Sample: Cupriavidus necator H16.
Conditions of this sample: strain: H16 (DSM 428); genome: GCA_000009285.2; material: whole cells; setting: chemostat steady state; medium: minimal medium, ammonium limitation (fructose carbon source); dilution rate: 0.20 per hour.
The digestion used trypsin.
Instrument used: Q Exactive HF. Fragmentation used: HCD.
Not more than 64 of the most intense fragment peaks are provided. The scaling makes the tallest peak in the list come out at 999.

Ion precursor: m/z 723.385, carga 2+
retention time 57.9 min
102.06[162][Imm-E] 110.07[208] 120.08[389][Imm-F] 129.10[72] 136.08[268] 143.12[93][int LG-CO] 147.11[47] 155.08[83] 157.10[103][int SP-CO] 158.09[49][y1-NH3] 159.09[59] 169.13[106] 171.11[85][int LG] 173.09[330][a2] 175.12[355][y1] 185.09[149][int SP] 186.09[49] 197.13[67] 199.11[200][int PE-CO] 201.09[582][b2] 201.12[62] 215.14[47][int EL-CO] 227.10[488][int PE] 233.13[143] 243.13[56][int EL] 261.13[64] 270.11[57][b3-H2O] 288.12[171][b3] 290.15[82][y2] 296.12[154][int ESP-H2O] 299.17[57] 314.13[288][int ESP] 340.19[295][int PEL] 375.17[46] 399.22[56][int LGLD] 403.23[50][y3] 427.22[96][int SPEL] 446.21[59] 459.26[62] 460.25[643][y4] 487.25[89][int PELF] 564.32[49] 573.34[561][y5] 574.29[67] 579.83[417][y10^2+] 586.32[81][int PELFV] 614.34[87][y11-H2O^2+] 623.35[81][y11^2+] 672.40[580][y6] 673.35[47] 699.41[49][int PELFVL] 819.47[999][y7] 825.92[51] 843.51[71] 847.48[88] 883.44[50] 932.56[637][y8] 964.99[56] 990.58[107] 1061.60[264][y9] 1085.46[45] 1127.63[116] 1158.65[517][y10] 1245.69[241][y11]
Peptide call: AESPELFVLGLDR (prob. 0.99)
Modified residues: none
Molecular formula: C65H104N16O21
From protein: DUF1857 family protein (H16_A2121, Q0K9V1)
Residues: 35-47
Order not fixed by the main ion series: A1-E2